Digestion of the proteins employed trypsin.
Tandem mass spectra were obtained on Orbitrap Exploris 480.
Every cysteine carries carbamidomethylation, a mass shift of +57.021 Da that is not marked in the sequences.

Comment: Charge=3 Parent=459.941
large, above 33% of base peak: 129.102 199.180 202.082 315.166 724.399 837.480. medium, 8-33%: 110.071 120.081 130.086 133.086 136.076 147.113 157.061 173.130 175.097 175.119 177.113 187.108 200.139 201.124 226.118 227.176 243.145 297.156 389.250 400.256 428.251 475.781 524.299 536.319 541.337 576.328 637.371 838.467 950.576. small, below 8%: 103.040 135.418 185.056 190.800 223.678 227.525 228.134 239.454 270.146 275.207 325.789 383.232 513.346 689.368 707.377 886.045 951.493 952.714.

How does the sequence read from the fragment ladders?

The precursor sits at m/z 459.941 with charge 3+, so the neutral mass is 1376.801 Da.

y-ion series, C-terminus onward, starting at 19.018 (water plus a proton):
y1 147.113: +128.095 = K
y2 275.207: +128.094 = K
y3 389.250: +114.043 = N
y4 536.319: +147.069 = F
y5 637.371: +101.052 = T
y6 724.399: +87.028 = S
y7 837.480: +113.081 = L/I
y8 950.576: +113.096 = L/I
Whole peptide (MH+) minus the last y ion: 427.23 = a gap, not read here

The b series is read from the N-terminus and starts from a proton (1.007):
b2 227.176: +226.169 = a mass that would fit L/I + L/I
b4 428.251: +201.075 = a mass that would fit N + S
b5 541.337: +113.086 = L/I

The steps fix [226.169][201.075]LLSTFNKK, where a mass stands for residues that they leave open. L is written for L/I.

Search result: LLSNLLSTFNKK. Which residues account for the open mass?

226.169 Da is LL, whose residues add up to 226.168.
201.075 Da is SN, whose residues add up to 201.075.
Total: 1376.803 Da calculated, 1376.801 Da from the precursor.

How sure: near certain, 99%
Fragment annotation: imm. F = 120.081 | y1-H2O = 129.102 | y1-NH3 = 130.086 | y1 = 147.113 | int LS-CO = 173.130 | a2 = 199.180 | int NL-CO = 200.139 | int LS = 201.124 | int SN = 202.082 | b2 = 227.176 | int NL = 228.134 | int NK = 243.145 | y2 = 275.207 | int LSN-H2O = 297.156 | int LSN = 315.166 | y3 = 389.250 | a4 = 400.256 | b4 = 428.251 | y8 2+ = 475.781 | b5-NH3 = 524.299 | y4 = 536.319 | b5 = 541.337 | y10 2+ = 576.328 | y5 = 637.371 | y6-NH3 = 707.377 | y6 = 724.399 | y7 = 837.480 | y8 = 950.576